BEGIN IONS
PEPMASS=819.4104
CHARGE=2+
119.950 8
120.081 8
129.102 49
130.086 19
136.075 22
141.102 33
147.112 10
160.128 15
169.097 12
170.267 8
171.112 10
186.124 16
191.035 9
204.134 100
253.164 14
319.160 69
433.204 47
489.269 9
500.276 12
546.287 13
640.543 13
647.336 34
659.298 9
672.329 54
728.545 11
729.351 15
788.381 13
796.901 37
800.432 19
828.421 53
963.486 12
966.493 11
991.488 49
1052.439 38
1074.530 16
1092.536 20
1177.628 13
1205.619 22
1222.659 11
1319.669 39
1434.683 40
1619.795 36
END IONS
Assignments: y1-H2O at 129.10, y1-NH3 at 130.09, Imm-Y at 136.08, y1 at 147.11, b2-NH3 at 253.16, y2 at 319.16, y3 at 433.20, b4 at 500.28, y4 at 546.29, y5 at 647.34, b6 at 672.33, b7 at 729.35, a8 at 800.43, b8 at 828.42, a9 at 963.49, y8 at 966.49, b9 at 991.49, b10-H2O at 1074.53, b10 at 1092.54, a11 at 1177.63, b11 at 1205.62, b12 at 1319.67
First choice: LRTEGDGVYTLND[+57.0215]K
Conf.: toss-up, 55%
Could also be: LRTEGDGVYTLNDK[+57.0215] (long shot, 20%); none of these (long shot, 25%)
The fragments leave the site open.

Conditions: Taxon: Homo sapiens. Experimental condition: material: cerebrospinal fluid. Digestion protease: trypsin. Instrument | Q Exactive. Fragments with a clear isotope pattern were recalculated as singly charged ions.